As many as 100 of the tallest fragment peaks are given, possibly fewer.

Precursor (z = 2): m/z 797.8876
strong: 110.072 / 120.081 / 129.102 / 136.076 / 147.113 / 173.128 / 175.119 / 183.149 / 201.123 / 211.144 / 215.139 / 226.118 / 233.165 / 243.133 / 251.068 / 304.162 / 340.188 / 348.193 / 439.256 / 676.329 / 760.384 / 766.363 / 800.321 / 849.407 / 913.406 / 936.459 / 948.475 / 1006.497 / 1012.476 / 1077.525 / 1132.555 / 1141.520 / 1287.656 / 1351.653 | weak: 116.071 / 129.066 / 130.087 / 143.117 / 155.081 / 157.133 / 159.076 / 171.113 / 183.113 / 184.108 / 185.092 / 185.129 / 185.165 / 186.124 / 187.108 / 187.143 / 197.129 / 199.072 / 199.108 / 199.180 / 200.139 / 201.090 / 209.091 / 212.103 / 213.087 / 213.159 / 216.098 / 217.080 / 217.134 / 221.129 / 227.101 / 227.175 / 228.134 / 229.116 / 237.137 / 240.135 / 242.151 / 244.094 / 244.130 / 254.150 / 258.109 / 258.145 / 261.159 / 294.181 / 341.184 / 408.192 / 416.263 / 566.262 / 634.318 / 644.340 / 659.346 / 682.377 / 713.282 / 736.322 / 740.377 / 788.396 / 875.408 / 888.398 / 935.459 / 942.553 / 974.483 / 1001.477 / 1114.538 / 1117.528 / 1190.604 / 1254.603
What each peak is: y1 +R (175.119) | y2 +E (304.162) | y4 +FD (566.262) | y6 +SM(ox) (800.321) | y7 +L (913.406) | y8 +V (1012.476) | y9 +E (1141.520) | y10 +L (1254.603) | y11 +P (1351.653) | y11^2+ (676.329) | y12^2+ +K (740.377) | b2 +DK (244.130) | b3 +P (341.184) | b6 +LEV (682.377) | y6-CH4SO (736.322) | y7-CH4SO (849.407) | y8-CH4SO (948.475) | y9-CH4SO (1077.525) | y10-CH4SO (1190.604) | y11-CH4SO (1287.656) | b2-H2O (226.118) | b2-NH3 (227.101) | int(PLE) (340.188) | int(PLEV) (439.256) | imm. F (120.081)
Proposed peptide: DKPLEVLSM(ox)FDER
Reliability: probable
PTMs: oxidation on M9
Elemental formula: C69H111N17O24S
Intensity explained: 34%
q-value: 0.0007
Precursor neutral mass: 1593.761 Da
Order not fixed by the main ion series: S8-M9, F10-D11

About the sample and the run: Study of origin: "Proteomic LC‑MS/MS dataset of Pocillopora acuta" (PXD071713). The sample is from Pocillopora acuta. Sample details: material: whole larvae (pool of 10); time: planula larva. Digest: trypsin. Which instrument and fragmentation? Q Exactive HF and HCD.